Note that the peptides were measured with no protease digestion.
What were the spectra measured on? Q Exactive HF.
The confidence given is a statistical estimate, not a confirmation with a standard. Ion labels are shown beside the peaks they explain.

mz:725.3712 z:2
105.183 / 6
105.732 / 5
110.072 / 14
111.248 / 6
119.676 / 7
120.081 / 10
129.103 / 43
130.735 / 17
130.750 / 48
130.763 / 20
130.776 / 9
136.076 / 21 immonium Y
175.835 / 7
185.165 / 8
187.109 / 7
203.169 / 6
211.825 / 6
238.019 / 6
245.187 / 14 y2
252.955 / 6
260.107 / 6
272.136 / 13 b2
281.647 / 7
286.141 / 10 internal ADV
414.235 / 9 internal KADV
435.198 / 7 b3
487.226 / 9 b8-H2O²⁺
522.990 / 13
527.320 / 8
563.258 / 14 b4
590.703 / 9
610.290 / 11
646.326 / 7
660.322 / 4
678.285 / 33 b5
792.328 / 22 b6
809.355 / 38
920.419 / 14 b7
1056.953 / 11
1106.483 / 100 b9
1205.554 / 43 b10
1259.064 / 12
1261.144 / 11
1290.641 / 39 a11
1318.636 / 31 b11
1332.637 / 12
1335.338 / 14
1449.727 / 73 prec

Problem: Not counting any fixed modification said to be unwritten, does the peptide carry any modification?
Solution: Nope.

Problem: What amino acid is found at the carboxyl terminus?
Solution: Leucine or isoleucine, symbol L/I.

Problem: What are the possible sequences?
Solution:
  RDYQDNKADVIL (confidence 0.99)

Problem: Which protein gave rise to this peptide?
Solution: Eukaryotic translation initiation factor 1A, Y-chromosomal (EIF1AY, O14602), residues 82 to 93 (shared; other genes: 1).

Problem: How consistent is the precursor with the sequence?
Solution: The calculated value is m/z 725.3703, and the resulting error is +1.3 ppm.

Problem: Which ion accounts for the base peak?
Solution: The ion observed at m/z 1106.483 is b9. It represents the first 9 residues (RDYQDNKAD), charge 1+.

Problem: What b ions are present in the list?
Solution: b2, b3, b4, b5, b6, b7, b9, b10 and b11.